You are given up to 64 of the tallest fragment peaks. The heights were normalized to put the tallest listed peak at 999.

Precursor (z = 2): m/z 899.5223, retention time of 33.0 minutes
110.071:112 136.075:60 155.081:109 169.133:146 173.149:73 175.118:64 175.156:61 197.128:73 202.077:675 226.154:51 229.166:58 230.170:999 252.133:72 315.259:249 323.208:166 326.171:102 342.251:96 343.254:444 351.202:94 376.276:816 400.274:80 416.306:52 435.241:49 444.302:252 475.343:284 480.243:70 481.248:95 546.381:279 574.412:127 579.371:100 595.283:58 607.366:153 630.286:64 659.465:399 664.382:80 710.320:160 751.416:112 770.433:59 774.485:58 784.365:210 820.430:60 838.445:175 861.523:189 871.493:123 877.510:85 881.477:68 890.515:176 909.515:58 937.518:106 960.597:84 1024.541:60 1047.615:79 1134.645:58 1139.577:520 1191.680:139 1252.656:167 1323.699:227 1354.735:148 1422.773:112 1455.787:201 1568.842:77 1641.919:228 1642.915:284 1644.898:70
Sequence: [TMT6plex]-LTYGSSVSDIAVK[TMT6plex]
Chance of being right: 99%
Also possible: none close
Mods: a TMT 6/10/11-plex tag on the N-terminus and a TMT 6/10/11-plex tag on K13
Chemical formula: C75[13C]8H138N16[15N]2O25
Error: +0.6 ppm
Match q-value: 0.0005
Order taken from the database: none
Peak labels:
| m/z | ion |
|---|---|
| 136.075 | imm. Y |
| 230.170 | intact tag |
| 315.259 | a1 |
| 343.254 | b1 |
| 376.276 | y1 |
| 416.306 | a2 |
| 444.302 | b2 |
| 475.343 | y2 |
| 546.381 | y3 |
| 579.371 | a3 |
| 607.366 | b3 |
| 659.465 | y4 |
| 664.382 | b4 |
| 751.416 | b5 |
| 774.485 | y5 |
| 820.430 | b6-H2O |
| 838.445 | b6 |
| 861.523 | y6 |
| 890.515 | parent-H2O^2 |
| 937.518 | b7 |
| 960.597 | y7 |
| 1024.541 | b8 |
| 1047.615 | y8 |
| 1134.645 | y9 |
| 1139.577 | b9 |
| 1191.680 | y10 |
| 1252.656 | b10 |
| 1323.699 | b11 |
| 1354.735 | y11 |
| 1422.773 | b12 |
| 1455.787 | y12 |

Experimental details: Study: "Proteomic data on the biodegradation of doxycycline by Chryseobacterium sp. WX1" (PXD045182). The sample material stems from Chryseobacterium sp. P567. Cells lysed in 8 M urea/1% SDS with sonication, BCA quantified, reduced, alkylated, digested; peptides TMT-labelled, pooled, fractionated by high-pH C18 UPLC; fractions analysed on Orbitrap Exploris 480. Digestion: trypsin. Which instrument and fragmentation? Orbitrap Exploris 480 and HCD.